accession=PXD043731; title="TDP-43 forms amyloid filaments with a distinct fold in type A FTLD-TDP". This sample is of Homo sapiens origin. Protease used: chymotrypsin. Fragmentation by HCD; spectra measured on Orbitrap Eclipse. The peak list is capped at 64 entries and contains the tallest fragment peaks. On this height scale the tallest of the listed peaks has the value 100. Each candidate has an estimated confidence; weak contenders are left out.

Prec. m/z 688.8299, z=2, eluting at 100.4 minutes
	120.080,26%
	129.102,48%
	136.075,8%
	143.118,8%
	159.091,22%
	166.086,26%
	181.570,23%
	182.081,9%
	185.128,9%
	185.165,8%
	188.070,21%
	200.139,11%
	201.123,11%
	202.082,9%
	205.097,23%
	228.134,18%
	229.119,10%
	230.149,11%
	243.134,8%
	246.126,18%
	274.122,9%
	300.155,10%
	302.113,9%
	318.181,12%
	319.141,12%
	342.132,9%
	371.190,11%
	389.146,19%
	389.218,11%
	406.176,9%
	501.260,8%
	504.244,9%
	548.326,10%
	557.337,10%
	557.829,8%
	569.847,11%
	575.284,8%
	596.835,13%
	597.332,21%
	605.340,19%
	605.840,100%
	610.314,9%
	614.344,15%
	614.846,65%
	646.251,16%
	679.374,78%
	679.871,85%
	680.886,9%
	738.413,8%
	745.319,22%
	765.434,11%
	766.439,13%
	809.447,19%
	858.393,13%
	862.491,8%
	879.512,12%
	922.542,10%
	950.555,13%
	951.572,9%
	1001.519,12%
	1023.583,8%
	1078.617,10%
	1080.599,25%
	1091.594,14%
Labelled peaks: y1 at 205.097; y2 at 319.141; y3 at 406.176; b2 at 274.122; b3 at 389.146; b5 at 646.251; b6 at 745.319; b7 at 858.393; y2-NH3 at 302.113; a2 at 246.126; immonium W at 159.091
What it could be:
* C(cam)LDQEVIISNW (99%)
Modifications: carbamidomethylation on C1
Calculated mass: 1375.6442 Da
Explained intensity: 15%
Bonds covered: 8 of 10
From protein: NADH-ubiquinone oxidoreductase chain 5 (MT-ND5, P03915)
Protein positions: 56-66
Peptide ends: one end was not made by the enzyme
Residues whose order the peaks leave open: C1-L2, Q4-E5